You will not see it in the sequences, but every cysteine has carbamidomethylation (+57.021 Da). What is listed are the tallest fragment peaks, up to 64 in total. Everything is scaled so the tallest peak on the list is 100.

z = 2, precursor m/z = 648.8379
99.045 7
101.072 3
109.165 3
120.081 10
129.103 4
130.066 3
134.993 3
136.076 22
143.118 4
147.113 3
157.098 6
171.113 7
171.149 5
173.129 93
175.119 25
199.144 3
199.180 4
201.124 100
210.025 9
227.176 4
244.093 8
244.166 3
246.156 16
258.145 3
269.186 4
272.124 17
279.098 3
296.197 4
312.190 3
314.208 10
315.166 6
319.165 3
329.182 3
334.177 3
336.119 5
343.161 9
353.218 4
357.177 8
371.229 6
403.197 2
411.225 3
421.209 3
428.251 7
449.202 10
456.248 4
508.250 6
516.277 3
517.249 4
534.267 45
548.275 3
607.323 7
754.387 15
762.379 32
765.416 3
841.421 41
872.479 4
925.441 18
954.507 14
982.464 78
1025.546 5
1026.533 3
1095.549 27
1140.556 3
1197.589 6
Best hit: VGDALSFVFDAR (0.90)
Formula: C59H89N15O18
Precursor error: +7.9 ppm
Explained intensity: 29%
Protein: Calponin-homology (CH) domain-containing protein (WBGene00089718, A0A8R1Y4E6)
Measured neutral mass: 1295.661 Da
Peak annotations:
  120.08 imm F
  129.10 a(2)
  157.10 b(2)
  175.12 y(1)
  244.09 internal GDA
  246.16 y(2)
  272.12 b(3)
  315.17 a(4)
  334.18 internal SFV
  343.16 b(4)
  357.18 internal GDAL
  421.21 y(7)²⁺
  428.25 a(5)
  456.25 b(5)
  508.25 y(4)
  607.32 y(5)
  754.39 y(6)
  841.42 y(7)
  954.51 y(8)
  1025.55 y(9)
  1140.56 y(10)
  1197.59 y(11)

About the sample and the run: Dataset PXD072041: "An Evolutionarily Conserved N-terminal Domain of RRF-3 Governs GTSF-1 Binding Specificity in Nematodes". Organisms in this study: Caenorhabditis briggsae and Pristionchus pacificus. Protein cleavage by trypsin. Instrument: Q Exactive Plus; fragmentation: HCD.